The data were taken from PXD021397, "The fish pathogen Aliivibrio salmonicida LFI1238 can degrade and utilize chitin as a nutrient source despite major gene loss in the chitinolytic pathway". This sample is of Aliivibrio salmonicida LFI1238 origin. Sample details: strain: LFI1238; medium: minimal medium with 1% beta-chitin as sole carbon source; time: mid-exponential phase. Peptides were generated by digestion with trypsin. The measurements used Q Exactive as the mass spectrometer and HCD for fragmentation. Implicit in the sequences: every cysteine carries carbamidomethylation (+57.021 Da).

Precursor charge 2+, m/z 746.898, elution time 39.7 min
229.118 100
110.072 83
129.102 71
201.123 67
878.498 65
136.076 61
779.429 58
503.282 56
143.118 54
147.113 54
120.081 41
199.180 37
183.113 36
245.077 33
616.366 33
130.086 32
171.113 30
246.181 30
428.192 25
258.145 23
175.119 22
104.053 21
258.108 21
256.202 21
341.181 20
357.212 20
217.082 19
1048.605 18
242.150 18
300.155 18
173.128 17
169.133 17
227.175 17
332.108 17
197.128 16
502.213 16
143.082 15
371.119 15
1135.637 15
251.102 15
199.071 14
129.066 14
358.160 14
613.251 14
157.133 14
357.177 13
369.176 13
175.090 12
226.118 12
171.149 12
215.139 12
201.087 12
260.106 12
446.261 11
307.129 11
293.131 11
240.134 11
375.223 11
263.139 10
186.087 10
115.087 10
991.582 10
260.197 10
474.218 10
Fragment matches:
ion	m/z
int. GA	129.066
y1-H2O+	129.102
y1-NH3+	130.086
immonium Y	136.076
int. GI-CO	143.118
y1+	147.113
int. GI	171.113
int. ES-H2O	199.071
int. AE	201.087
a2+	201.123
int. ES	217.082
b2+	229.118
int. SGI-H2O	240.134
int. IGA	242.150
int. DE	245.077
y2+	246.181
int. GAE	258.108
int. SGI	258.145
int. VY	263.139
int. AEV	300.155
int. DES	332.108
int. GAEV	357.177
y3-H2O+	357.212
b3+	358.160
y3+	375.223
y4+	446.261
a5+	474.218
b5+	502.213
y5+	503.282
y6+	616.366
y7+	779.429
y8+	878.498
y9+	991.582
y10+	1048.605
y11+	1135.637
Interpretation: LDESGIVYIGAEVK
Chance of being right: 0.99
Monoisotopic mass: 1491.7821 Da
Matched intensity: 65%
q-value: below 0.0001
Source protein: DNA-directed RNA polymerase subunit beta (rpoB, B6ENR3)
Order not shown by the fragments: L1-D2